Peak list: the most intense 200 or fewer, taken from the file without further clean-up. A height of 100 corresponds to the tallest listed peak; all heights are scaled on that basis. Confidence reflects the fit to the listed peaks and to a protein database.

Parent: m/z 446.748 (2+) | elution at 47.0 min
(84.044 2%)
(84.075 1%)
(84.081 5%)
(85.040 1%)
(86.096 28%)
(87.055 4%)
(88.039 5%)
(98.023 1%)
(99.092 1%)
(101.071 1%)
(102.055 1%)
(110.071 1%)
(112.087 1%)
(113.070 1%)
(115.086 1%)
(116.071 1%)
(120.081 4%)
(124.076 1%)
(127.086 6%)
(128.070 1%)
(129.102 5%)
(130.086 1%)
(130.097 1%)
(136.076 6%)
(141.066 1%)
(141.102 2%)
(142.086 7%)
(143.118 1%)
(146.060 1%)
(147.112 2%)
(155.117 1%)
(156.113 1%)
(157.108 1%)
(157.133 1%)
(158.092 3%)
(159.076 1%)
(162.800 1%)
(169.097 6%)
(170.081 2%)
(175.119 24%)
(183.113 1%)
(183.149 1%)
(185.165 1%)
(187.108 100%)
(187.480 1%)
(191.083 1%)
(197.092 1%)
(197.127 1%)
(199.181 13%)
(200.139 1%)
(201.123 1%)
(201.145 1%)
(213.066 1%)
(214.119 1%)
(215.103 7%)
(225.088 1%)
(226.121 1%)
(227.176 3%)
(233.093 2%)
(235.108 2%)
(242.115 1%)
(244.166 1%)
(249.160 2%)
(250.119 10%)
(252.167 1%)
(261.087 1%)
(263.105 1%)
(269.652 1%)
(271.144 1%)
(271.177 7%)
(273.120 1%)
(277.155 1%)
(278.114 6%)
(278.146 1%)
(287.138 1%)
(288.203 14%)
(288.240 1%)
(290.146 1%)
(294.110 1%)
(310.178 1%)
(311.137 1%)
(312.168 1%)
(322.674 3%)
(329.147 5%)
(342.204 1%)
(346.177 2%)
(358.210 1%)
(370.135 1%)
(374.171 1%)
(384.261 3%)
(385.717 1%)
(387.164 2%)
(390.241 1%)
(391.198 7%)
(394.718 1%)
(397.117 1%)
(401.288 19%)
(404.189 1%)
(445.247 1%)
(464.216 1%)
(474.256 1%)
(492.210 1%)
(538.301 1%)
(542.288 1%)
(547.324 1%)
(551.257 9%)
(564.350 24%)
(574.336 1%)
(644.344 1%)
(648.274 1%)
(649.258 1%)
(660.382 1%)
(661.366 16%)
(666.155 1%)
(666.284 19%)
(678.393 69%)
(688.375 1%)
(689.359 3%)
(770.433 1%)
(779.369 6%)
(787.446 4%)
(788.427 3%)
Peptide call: DVNYIIR (high, 99%)
Monoisotopic mass: 891.4814 Da | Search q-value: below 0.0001 | Order not shown by the fragments: D1-V2
Identified fragments:
- 175.119: y1
- 288.203: y2
- 401.288: y3
- 564.350: y4
- 678.393: y5
- 215.103: b2
- 329.147: b3
- 492.210: b4
- 157.108: y1-H2O
- 158.092: y1-NH3
- 271.177: y2-NH3
- 384.261: y3-NH3
- 547.324: y4-NH3
- 661.366: y5-NH3
- 197.092: b2-H2O
- 311.137: b3-H2O
- 88.039: a1
- 187.108: a2
- 464.216: a4
- 199.181: int II-CO
- 214.119: int VN
- 227.176: int II
- 249.160: int YI-CO
- 250.119: int NY-CO
- 277.155: int YI
- 278.114: int NY
- 390.241: int YII
- 391.198: int NYI
- 86.096: imm. L/I
- 87.055: imm. N
- 112.087: imm. R-NH3
- 136.076: imm. Y

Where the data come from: Sample: Lathyrus oleraceus. Recorded for this sample: material: chloroplast membrane fraction; extract: sucrose gradient membrane fraction, in-gel tryptic digest. Enzyme used for proteolysis: trypsin. Measured on Orbitrap Eclipse.